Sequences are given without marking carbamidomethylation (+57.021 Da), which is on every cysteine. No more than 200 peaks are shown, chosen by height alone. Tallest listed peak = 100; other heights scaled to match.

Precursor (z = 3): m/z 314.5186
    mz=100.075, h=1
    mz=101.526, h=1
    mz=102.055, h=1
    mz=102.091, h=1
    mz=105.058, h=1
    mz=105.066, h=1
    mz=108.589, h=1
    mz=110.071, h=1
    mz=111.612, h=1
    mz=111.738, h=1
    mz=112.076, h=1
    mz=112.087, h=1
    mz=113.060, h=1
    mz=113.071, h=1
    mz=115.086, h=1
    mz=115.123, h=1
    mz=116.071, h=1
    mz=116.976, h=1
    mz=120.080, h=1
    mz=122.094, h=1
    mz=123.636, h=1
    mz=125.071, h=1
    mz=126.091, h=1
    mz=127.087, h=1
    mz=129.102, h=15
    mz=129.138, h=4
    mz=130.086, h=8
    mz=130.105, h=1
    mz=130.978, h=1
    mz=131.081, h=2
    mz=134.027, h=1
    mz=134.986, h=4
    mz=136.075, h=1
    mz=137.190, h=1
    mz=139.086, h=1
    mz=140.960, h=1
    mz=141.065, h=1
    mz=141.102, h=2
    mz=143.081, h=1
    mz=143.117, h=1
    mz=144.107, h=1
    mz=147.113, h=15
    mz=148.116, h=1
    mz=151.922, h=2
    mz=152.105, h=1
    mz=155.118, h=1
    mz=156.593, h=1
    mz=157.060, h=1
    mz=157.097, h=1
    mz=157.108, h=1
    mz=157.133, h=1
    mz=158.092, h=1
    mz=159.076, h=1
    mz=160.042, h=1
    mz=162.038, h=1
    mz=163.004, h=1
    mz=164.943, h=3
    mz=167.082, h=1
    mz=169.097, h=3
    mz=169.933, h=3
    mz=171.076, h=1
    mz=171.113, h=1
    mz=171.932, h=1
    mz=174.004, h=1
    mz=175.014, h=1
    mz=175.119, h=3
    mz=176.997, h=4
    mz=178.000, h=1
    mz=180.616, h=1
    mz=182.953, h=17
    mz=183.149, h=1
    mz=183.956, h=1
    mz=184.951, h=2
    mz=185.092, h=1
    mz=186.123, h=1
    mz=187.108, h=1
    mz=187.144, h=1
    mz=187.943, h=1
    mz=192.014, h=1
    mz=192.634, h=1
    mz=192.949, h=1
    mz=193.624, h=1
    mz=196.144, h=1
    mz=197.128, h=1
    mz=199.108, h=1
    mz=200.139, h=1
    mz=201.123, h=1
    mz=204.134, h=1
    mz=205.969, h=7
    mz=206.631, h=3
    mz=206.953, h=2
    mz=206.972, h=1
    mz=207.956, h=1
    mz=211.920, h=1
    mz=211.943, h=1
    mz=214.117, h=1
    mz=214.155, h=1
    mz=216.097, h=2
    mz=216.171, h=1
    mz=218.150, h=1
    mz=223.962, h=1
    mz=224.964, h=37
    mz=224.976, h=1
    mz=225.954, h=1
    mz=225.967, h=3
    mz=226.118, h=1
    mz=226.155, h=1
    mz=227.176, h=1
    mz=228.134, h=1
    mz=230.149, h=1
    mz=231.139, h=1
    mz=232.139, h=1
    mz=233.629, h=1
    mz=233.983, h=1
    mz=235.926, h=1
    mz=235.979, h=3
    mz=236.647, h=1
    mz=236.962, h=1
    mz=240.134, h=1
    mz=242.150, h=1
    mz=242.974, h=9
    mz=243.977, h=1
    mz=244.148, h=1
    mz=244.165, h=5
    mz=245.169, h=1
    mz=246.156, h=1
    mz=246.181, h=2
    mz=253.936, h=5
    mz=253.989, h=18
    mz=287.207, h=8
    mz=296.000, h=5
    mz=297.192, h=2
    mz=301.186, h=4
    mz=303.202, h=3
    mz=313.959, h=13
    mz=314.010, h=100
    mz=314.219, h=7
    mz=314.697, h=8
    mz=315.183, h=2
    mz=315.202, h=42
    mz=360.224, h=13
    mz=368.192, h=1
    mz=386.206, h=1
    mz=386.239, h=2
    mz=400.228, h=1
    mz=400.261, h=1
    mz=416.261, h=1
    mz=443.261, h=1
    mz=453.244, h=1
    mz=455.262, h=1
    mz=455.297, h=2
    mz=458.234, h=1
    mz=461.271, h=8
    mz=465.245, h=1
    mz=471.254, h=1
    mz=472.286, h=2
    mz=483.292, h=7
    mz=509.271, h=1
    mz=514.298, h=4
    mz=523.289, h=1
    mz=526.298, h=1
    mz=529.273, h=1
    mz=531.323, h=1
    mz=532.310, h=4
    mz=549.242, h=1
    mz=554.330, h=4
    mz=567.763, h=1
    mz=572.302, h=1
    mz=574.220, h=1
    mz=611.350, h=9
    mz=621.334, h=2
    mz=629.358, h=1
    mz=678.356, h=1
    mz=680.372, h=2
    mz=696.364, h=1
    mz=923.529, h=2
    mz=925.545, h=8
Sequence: (+26)-KSAPATGGVK (0.35)
Precursor neutral mass: 940.534 Da
Matched peaks: y1-H2O 129.10; y1-NH3 130.09; y1-H2O M+1 130.11; y1 147.11; y1 M+1 148.12; y3(2+) 152.11; b1 155.12; b3(2+) 157.10; y4(2+) 180.62; int(GGV) 214.12; a2 214.16; int(TGG) 216.10; y5(2+) 231.14; b5-H2O(2+) 232.14; int(APA) 240.13; b2 242.15; y2 246.18; y3 303.20; y4 360.22; y5-H2O 443.26; y5 461.27; y6-H2O 514.30; y6 532.31; y7-H2O 611.35; b7-H2O 621.33; y7 629.36; b8-H2O 678.36; b8 696.36

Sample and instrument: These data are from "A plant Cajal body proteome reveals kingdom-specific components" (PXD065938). Sample organism: Nicotiana benthamiana. Sample conditions: material: leaf nuclear fractions and isolated Cajal bodies; extract: fluorescence-activated sorted nuclei and particles, crosslink reversed; method: label-free, Orbitrap Exploris 480, top20 HCD; pooled peak list. The enzyme used for digestion was trypsin. Peaks come from MaxQuant's processed lists, in which most multiply charged fragments are given as 1+.